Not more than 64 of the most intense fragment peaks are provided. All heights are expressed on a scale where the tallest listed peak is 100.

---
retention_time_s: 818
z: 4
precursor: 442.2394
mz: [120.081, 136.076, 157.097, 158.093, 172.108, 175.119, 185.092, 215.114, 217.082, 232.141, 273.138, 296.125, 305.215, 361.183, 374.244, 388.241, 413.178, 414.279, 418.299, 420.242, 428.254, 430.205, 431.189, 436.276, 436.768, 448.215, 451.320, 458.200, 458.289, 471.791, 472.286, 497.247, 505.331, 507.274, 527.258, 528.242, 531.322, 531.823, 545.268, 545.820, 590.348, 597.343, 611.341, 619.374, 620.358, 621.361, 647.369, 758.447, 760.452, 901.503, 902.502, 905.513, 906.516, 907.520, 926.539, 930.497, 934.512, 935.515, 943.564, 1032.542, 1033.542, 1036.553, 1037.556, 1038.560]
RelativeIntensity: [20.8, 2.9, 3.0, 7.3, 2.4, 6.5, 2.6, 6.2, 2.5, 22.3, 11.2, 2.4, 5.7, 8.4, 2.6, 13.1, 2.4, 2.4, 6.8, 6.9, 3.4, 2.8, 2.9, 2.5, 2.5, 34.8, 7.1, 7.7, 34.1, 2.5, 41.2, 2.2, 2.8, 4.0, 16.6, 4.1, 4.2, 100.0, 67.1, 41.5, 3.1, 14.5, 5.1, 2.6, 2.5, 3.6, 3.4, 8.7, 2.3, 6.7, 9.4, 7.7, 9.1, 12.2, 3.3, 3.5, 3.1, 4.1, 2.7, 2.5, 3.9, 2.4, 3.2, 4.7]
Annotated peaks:
ion	m/z
y1 +R	175.119
y2 +G	232.141
y3 +E	361.183
y4 +S	448.215
y5 +P	545.268
y5²⁺	273.138
b1 +[TMTpro]-L	418.299
b2 +S	505.331
b3 +N	619.374
b4²⁺ +R	388.241
b5²⁺ +P	436.768
b6 +A	943.564
b6²⁺	472.286
b7²⁺ +F	545.820
b8²⁺ +M	611.341
y1-NH3	158.093
y2-NH3	215.114
y4-H2O	430.205
y4-NH3	431.189
y5-H2O	527.258
y5-NH3	528.242
b4-NH3	758.447
b5-NH3²⁺	428.254
b6-NH3	926.539
PS-CO internal	157.097
PS internal	185.092
SE internal	217.082
imm. F	120.081
tag ion	305.215
ID: [TMTpro]-LSNRPAFMPSEGR (prob. 0.99)
Modifications: a TMTpro tag on the N-terminus
Elemental formula: C70[13C]7H125N21[15N]2O22S
Monoisotopic mass: 1764.9266 Da
Error: +1.1 ppm
Bond coverage: 12 of 12
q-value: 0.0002

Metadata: Species sampled: Mus musculus. Enzyme used for proteolysis: trypsin. MS instrument: Orbitrap Eclipse | fragmentation: HCD.